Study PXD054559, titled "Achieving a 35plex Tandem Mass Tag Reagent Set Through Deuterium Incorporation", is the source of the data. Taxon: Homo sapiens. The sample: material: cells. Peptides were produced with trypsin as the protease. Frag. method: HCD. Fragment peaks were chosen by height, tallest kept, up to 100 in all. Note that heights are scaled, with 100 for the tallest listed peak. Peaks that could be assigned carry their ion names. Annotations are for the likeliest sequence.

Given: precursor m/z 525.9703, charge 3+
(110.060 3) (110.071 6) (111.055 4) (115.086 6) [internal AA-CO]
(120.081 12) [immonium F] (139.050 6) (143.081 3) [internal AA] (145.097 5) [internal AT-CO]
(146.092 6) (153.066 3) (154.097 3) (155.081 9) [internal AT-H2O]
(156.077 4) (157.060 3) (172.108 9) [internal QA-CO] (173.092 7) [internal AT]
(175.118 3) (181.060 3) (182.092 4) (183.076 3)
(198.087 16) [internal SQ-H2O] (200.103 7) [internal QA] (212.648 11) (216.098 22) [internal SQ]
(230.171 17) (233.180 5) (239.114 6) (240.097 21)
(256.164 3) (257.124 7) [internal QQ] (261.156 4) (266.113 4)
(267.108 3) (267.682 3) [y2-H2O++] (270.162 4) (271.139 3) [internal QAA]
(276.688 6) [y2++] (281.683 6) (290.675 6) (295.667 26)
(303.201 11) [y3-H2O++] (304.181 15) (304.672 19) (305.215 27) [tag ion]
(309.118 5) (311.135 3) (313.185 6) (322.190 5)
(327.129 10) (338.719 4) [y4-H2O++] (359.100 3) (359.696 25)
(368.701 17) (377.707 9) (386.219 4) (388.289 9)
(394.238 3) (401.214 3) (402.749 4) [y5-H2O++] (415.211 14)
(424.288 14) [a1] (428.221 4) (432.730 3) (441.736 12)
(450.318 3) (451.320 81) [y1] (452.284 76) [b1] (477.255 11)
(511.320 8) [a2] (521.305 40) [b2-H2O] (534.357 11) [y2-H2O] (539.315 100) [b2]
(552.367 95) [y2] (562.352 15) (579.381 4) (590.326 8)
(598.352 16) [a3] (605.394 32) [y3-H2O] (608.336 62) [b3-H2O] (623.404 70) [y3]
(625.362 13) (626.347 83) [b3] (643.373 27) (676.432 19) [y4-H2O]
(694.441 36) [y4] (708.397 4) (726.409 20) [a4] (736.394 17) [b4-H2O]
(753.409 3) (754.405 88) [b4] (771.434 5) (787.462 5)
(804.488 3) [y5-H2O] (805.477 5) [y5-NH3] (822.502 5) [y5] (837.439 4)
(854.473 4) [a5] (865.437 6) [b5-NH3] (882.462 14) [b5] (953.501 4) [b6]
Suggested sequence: [TMTpro]-FSSQQAATK[TMTpro]
How sure: 99%
Modifications: a TMTpro tag on the N-terminus and a TMTpro tag on K9
Formula: C57[13C]14H116N14[15N]4O21
Monoisotopic mass: 1574.8914 Da
Precursor error: -1.4 ppm
Residues whose order the peaks leave open: none